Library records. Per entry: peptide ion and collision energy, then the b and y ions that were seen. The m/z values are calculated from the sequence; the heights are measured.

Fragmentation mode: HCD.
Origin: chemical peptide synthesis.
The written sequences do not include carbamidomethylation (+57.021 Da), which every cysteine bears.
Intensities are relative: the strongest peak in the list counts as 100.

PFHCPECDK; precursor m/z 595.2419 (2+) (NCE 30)
147.113=29.0[y1] 245.128=6.0[b2]
262.140=6.0[y2] 382.187=24.0[b3]
422.170=9.0[y3] 473.181=100.0[y7²⁺]
522.189=7.0[b8²⁺] 542.218=8.0[b4]
546.716=24.0[y8²⁺] 551.213=6.0[y4]
648.266=61.0[y5] 808.296=62.0[y6]
928.344=7.0[b7] 945.355=35.0[y7]
1043.371=9.0[b8]

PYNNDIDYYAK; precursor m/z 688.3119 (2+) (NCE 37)
147.113=68.0[y1] 218.150=100.0[y2]
261.123=70.0[b2] 375.166=38.0[b3]
381.213=75.0[y3] 489.209=13.0[b4]
544.277=90.0[y4] 604.236=54.0[b5]
659.304=60.0[y5] 717.320=11.0[b6]
772.388=37.0[y6] 832.347=45.0[b7]
887.415=20.0[y7] 995.411=6.0[b8]
1001.457=22.0[y8] 1115.500=42.0[y9]
1278.564=22.0[y10]

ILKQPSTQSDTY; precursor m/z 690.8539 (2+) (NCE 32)
182.081=72.0[y1] 227.175=38.0[b2]
283.129=100.0[y2] 355.270=16.0[b3]
398.156=4.0[y3] 483.329=99.0[b4]
485.188=5.0[y4] 549.793=5.0[b10²⁺]
580.382=5.0[b5] 613.246=7.0[y5]
667.414=3.0[b6] 714.294=5.0[y6]
768.461=9.0[b7] 896.520=12.0[b8]
898.379=61.0[y8] 983.552=3.0[b9]
1026.438=5.0[y9] 1098.579=21.0[b10]
1154.532=35.0[y10] 1199.627=3.0[b11]
1267.616=11.0[y11]

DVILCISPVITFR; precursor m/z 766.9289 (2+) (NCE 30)
175.119=5.0[y1] 215.103=60.0[b2]
322.187=4.0[y2] 328.187=81.0[b3]
423.235=13.0[y3] 441.271=19.0[b4]
536.319=6.0[y4] 546.797=5.0[y9²⁺]
601.301=11.0[b5] 603.339=2.0[y10²⁺]
635.388=1.0[y5] 714.385=3.0[b6]
732.440=49.0[y6] 801.417=3.0[b7]
819.472=100.0[y7] 932.556=60.0[y8]
1092.587=86.0[y9] 1205.671=43.0[y10]
1318.755=3.0[y11]

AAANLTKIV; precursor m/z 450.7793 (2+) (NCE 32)
118.086=33.0[y1] 143.081=100.0[b2]
214.119=17.0[b3] 231.170=14.0[y2]
328.162=13.0[b4] 359.265=27.0[y3]
441.246=15.0[b5] 460.313=33.0[y4]
542.293=8.0[b6] 573.397=17.0[y5]
687.440=18.0[y6] 758.477=17.0[y7]
783.472=11.0[b8] 829.514=4.0[y8]

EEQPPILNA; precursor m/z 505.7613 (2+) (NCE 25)
204.098=100.0[y2] 259.092=9.0[b2]
317.182=27.0[y3] 387.151=18.0[b3]
484.204=11.0[b4] 527.319=20.0[y5]
581.257=16.0[b5] 624.372=79.0[y6]
694.341=97.0[b6] 807.425=90.0[b7]
921.468=5.0[b8]

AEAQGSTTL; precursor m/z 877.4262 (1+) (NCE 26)
201.087=46.0[b2] 233.150=15.0[y2]
272.124=42.0[b3] 334.197=12.0[y3]
400.183=73.0[b4] 457.204=89.0[b5]
478.251=33.0[y5] 544.236=82.0[b6]
606.309=78.0[y6] 645.284=74.0[b7]
677.346=100.0[y7] 746.332=62.0[b8]